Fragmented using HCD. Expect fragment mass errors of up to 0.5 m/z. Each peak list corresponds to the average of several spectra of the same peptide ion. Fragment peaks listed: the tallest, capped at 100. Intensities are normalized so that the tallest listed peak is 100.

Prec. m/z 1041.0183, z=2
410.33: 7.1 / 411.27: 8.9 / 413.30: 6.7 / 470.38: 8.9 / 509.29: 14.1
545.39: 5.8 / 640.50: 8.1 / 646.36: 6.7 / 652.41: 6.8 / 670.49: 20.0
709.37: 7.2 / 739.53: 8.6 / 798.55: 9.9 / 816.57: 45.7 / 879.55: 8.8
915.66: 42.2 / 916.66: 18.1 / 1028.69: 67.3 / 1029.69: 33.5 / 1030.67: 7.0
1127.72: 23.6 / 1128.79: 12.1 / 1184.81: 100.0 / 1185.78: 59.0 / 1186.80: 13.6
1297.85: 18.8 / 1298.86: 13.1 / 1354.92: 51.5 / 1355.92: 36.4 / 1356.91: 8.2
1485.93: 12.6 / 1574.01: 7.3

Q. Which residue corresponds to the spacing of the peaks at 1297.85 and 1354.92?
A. They sit 57.07 apart, and that matches glycine (G) (residue mass 57.02).

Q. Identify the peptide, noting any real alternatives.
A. DFMDSMGLGVLVEQLGELK (99%)

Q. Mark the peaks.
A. [(509.29, "b4"), (640.50, "y12-H2O 2+"), (670.49, "y6-NH3"), (709.37, "b6-H2O"), (798.55, "y7-H2O"), (816.57, "y7"), (879.55, "b8-H2O"), (915.66, "y8"), (916.66, "y8 isotope"), (1028.69, "y9"), (1029.69, "y9 isotope"), (1127.72, "y10"), (1128.79, "y10 isotope"), (1184.81, "y11"), (1185.78, "y11 isotope"), (1297.85, "y12"), (1298.86, "y12 isotope"), (1354.92, "y13"), (1355.92, "y13 isotope"), (1485.93, "y14")]

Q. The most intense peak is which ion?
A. The peak at m/z 1184.81 is assigned to y11, which represents the last 11 residues (GVLVEQLGELK), charge 1+.

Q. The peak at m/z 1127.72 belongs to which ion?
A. The peak at m/z 1127.72 belongs to y10, i.e. the last 10 residues (VLVEQLGELK), charge 1+.

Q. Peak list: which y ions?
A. y7, y8, y9, y10, y11, y12, y13 and y14.